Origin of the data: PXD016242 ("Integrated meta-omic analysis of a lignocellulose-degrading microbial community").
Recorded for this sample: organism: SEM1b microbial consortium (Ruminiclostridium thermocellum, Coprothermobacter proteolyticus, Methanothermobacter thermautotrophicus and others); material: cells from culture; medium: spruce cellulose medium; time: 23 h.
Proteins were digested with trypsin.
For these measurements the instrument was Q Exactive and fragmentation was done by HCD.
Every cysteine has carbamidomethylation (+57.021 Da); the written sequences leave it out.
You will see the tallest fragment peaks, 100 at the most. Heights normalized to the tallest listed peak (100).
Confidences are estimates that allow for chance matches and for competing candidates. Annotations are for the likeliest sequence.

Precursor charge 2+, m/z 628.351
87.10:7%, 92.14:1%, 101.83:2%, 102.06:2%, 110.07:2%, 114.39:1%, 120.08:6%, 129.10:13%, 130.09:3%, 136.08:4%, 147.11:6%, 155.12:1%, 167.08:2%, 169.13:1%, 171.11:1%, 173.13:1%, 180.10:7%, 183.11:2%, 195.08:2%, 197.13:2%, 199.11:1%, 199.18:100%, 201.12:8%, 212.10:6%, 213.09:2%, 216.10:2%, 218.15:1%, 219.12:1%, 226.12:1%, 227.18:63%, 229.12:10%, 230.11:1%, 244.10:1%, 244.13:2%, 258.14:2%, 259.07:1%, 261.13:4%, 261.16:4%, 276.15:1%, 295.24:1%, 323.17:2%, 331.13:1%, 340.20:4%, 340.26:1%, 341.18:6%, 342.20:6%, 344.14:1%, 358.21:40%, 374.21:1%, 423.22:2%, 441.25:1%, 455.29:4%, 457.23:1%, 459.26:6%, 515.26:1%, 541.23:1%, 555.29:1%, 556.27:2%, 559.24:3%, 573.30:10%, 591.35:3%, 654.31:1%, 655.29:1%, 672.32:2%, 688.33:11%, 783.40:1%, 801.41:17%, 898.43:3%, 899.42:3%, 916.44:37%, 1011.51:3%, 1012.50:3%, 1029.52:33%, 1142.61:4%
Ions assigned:
y1+: 147.11
y2+: 261.16
y3+: 358.21
y4+: 459.26
y5+: 573.30
y6+: 688.33
y7+: 801.41
y8+: 916.44
y9+: 1029.52
y9++: 515.26
y10+: 1142.61
b2+: 227.18
b3+: 340.26
b4+: 455.29
y1-H2O+: 129.10
y1-NH3+: 130.09
y2-NH3+: 244.13
y3-H2O+: 340.20
y3-NH3+: 341.18
y4-H2O+: 441.25
y5-H2O+: 555.29
y5-NH3+: 556.27
y7-H2O+: 783.40
y8-H2O+: 898.43
y8-NH3+: 899.42
y9-H2O+: 1011.51
y9-NH3+: 1012.50
a2+: 199.18
TP-CO internal: 171.11
TP internal: 199.11
ID-CO internal: 201.12
PN internal: 212.10
NT internal: 216.10
ID internal: 229.12
DNT internal: 331.13
LID internal: 342.20
DLD internal: 344.14
IDLD internal: 457.23
Proposed peptide: LLIDLDNTPNK (confident)
Mods: none; Elemental formula: C55H94N14O19; Calculated monoisotopic mass: 1254.6820 Da; Matched intensity: 84%; Cleavages seen: 10 of 10; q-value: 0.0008; From protein: Enolase (eno, F4LQU7); Protein positions: 93-103; Taxon: Tepidanaerobacter acetatoxydans; Observed mass: 1254.687 Da; Residues the ladder does not order: none